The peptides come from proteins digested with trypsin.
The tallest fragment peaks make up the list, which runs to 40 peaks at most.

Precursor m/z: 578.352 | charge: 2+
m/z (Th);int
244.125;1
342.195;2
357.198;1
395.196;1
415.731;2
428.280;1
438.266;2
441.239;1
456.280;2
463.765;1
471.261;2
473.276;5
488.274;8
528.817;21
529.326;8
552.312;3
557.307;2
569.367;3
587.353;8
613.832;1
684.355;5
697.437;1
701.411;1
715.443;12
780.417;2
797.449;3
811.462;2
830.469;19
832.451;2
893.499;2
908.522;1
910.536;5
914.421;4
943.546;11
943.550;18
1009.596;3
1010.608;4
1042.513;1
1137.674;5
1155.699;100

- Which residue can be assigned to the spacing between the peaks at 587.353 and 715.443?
  Measured gap 128.090 versus residue mass 128.095: a match to lysine (K).

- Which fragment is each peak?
  y5 488.27; y6 587.35; y7 715.44; y8 830.47; y8^2+ 415.73; y9 943.55; y10^2+ 528.82; b5 569.37; b9 910.54; b10 1009.60; y5-NH3 471.26; y9-NH3^2+ 463.77; b9-NH3 893.50; precursor 1155.70; internal LDKV 456.28

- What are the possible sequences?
  VLLDKVNGAVK
Conf.: 99%

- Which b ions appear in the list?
  b5, b9 and b10.

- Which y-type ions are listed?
  y5, y6, y7, y8, y9 and y10.

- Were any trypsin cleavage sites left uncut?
  Yes, 1; the enzyme did not cut after K5.

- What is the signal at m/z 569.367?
  The m/z 569.367 peak is b5, meaning the first 5 residues (VLLDK), charge 1+.